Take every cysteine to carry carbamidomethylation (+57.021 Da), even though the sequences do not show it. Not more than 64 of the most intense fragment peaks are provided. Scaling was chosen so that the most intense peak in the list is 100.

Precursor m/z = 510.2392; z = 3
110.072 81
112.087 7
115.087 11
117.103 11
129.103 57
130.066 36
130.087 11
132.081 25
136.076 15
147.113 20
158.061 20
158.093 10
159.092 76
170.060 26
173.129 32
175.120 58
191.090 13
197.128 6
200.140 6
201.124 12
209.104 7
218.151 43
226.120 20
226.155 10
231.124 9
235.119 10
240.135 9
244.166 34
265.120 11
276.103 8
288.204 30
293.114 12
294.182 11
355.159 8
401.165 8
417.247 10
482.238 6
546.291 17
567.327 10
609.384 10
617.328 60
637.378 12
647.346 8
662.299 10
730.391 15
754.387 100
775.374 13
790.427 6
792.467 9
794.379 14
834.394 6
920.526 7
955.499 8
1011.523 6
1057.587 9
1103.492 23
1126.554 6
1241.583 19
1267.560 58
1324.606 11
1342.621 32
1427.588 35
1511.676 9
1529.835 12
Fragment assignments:
110.072 imm H
112.087 imm R-NH3
158.093 y1-NH3
159.092 imm W
175.120 y1
288.204 y2
417.247 y3
546.291 y4
617.328 y5
754.387 y6
1011.523 y8
1126.554 y9
1241.583 y10
1342.621 y11
Proposed sequence: WTDDEKHAEELR
Probability: 99%
Not ruled out: n/a
Mods: none; Formula: C65H97N19O24; Cleavages seen: 10 of 11; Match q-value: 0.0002; Species: Streptomyces rimosus; Neutral mass: 1527.696 Da; Residues the ladder does not order: E5-K6

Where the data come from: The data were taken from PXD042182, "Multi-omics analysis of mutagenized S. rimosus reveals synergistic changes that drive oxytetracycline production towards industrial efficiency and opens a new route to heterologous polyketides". Sample origin: Streptomyces rimosus subsp. rimosus. The sample: material: cells. The enzyme used for digestion was trypsin. For these measurements the instrument was Q Exactive HF. Fragment m/z values are singly charged equivalents where a charge could be assigned, and as recorded otherwise.